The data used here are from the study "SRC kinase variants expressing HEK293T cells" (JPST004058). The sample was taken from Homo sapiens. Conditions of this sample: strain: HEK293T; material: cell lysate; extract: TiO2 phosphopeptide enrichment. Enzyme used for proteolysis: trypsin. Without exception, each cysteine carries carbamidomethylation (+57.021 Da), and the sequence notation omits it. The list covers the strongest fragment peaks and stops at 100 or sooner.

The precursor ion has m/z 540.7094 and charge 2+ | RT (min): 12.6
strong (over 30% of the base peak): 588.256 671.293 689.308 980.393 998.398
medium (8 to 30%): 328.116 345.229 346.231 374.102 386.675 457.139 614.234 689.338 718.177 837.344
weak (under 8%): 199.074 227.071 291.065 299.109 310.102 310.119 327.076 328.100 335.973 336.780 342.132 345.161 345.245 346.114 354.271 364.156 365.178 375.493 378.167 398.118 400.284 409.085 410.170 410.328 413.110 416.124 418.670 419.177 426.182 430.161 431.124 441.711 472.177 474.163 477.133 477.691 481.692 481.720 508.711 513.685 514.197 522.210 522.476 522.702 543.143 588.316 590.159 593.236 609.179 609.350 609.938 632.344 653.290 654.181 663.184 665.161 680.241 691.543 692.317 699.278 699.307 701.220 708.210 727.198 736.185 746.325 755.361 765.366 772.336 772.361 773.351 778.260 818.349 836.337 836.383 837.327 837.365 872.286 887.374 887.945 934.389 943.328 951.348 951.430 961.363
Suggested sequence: EDM[+15.9949]TY[+79.9663]AVR
Assignment confidence: 99%
Competing matches: none in contention
Modified residues: oxidation on M3 and phosphorylation on Y5
Elemental formula: C41H66N11O19PS
Calculated mass: 1079.3995 Da
Error: +4.4 ppm
Bonds covered: 5 of 7
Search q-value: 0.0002
Organism: Homo sapiens
Neutral mass: 1079.404 Da
Residues the ladder does not order: A6-R8
What each peak is:
- 328.12: b(3)-CH4SO
- 345.16: y(5)^2
- 345.23: y(3)
- 374.10: b(3)-H2O
- 386.68: y(6)-CH4SO^2
- 416.12: internal-TY[+79.9663]A
- 418.67: y(6)^2
- 508.71: p-CH4SO^2
- 588.26: y(4)
- 671.29: y(5)-H2O
- 689.31: y(5)
- 718.18: b(5)-H2O
- 736.19: b(5)
- 772.34: y(6)-CH4SO
- 836.34: y(6)
- 951.35: y(7)